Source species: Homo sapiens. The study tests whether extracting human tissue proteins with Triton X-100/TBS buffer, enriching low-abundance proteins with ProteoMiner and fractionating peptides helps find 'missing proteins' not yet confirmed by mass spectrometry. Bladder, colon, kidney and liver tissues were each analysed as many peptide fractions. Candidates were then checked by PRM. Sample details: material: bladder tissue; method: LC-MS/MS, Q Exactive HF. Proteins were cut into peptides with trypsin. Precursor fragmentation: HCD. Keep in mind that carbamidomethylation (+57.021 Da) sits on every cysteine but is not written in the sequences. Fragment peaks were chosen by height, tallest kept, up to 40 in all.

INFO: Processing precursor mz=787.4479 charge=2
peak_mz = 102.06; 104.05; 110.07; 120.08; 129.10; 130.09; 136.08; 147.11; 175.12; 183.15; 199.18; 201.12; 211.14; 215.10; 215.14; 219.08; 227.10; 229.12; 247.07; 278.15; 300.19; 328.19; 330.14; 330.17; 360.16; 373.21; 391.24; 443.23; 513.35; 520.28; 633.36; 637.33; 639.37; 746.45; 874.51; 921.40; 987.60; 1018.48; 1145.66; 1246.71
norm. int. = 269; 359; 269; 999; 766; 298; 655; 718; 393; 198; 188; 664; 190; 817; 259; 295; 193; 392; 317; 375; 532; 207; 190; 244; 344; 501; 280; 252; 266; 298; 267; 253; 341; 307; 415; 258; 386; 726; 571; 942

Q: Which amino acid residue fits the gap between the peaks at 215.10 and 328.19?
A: The spacing comes out at 113.09. That corresponds to leucine or isoleucine (L/I), residue mass 113.08.

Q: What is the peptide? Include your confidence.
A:
1. VN[+0.9840]LTGTIQLLEIMK (confidence 0.99)

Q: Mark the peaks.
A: 102.06 -> E immonium, 104.05 -> M immonium, 129.10 -> y1-H2O, 130.09 -> y1-NH3, 147.11 -> y1, 201.12 -> internal N[+0.9840]L-CO, 215.10 -> b2, 215.14 -> internal LT, 229.12 -> internal N[+0.9840]L, 278.15 -> y2, 300.19 -> a3, 328.19 -> b3, 330.17 -> internal N[+0.9840]LT, 373.21 -> internal LTGT, 391.24 -> y3, 520.28 -> y4, 633.36 -> y5, 746.45 -> y6, 874.51 -> y7, 987.60 -> y8, 1145.66 -> y10, 1246.71 -> y11

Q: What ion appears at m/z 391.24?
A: Assignment for m/z 391.24: y3, i.e. the last 3 residues (IMK), charge 1+.